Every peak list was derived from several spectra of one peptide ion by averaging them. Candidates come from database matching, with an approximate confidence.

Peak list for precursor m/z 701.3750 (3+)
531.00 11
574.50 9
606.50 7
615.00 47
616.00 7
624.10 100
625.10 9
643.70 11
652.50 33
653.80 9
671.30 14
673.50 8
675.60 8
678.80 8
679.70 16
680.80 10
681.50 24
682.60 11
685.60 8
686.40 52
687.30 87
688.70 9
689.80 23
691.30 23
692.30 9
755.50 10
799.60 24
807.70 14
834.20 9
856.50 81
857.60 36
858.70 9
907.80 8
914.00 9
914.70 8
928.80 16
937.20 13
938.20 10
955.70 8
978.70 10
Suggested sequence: HKGGPMFYAASVGLPTVLEK
Certainty: 0.99
Molecular formula: C97H152N24O26S
Intensity explained: 48%
Taxon: Rattus norvegicus
Interpreted peaks: 686.40 [y6]; 799.60 [y7]; 856.50 [y8]; 955.70 [y9]; 755.50 [b7]; 531.00 [b10++]; 574.50 [b11++]; 624.10 [b12++]; 652.50 [b13++]; 914.00 [b18++]; 978.70 [b19++]; 615.00 [b12-H2O++]

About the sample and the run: Source organism: Rattus norvegicus. Ion dissociation was performed by CID. Fragment masses are of low resolution, good to about 0.5 m/z.